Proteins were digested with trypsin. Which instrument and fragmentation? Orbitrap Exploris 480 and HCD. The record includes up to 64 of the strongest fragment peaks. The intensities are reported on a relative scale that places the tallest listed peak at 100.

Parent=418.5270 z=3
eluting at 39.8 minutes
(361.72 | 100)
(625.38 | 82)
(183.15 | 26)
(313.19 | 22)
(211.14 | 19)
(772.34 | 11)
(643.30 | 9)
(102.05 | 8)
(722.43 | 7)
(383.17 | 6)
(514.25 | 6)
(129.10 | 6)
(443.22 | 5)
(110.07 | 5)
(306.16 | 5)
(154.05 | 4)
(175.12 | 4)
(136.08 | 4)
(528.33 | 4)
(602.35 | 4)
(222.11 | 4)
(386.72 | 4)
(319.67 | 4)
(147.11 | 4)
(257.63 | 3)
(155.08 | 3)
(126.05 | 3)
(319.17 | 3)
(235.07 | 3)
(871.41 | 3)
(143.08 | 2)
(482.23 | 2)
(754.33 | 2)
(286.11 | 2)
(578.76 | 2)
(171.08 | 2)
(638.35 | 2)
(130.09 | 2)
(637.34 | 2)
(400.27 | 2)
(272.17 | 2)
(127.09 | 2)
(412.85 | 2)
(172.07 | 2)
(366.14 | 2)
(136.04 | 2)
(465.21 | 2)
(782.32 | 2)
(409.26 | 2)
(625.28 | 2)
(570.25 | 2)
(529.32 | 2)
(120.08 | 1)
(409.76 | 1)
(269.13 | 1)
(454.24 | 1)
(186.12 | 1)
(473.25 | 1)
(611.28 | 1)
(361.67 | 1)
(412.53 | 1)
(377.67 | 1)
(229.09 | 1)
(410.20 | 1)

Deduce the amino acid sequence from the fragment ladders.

Precursor: m/z 418.5270; charge: 3+; neutral mass: 1252.559 Da.

For the y series, read from the C-terminus and start from water plus a proton (19.018):
y1 175.12: +156.10 = R
y2 306.16: +131.04 = M
y3 443.22: +137.06 = H
y4 514.25: +71.03 = A
y5 643.30: +129.05 = E
y6 772.34: +129.04 = E
y7 871.41: +99.07 = V
Whole peptide (MH+) minus the last y ion: 382.16 = unidentified residues

b series from the N-terminal end, starting value H+ (1.007):
b2 155.08: +154.07 = possibly G + P (order not shown)
b3 269.13: +114.05 = N
b4 383.17: +114.04 = N
b5 482.23: +99.06 = V
b6 611.28: +129.05 = E

That gives [154.07 Da]NNVEEAHMR; these steps do not settle the rest.

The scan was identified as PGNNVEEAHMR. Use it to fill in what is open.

Gap 154.07 -> PG (154.074)
The whole peptide comes to 1252.562 Da, against 1252.559 measured.

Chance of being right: 0.99
Ions assigned:
- imm(E), 102.05
- imm(H), 110.07
- a2, 127.09
- b2, 155.08
- y1, 175.12
- y3++, 222.11
- y4++, 257.63
- b3, 269.13
- int. GNN, 286.11
- y2, 306.16
- b4-NH3, 366.14
- y6-H2O++, 377.67
- b4, 383.17
- p-H2O+++, 412.53
- p-NH3+++, 412.85
- y3, 443.22
- a5, 454.24
- b5-NH3, 465.21
- b5, 482.23
- y4, 514.25
- y10-NH3++, 570.25
- y10++, 578.76
- b6, 611.28
- y5, 643.30
- y6-H2O, 754.33
- y6, 772.34
- y7, 871.41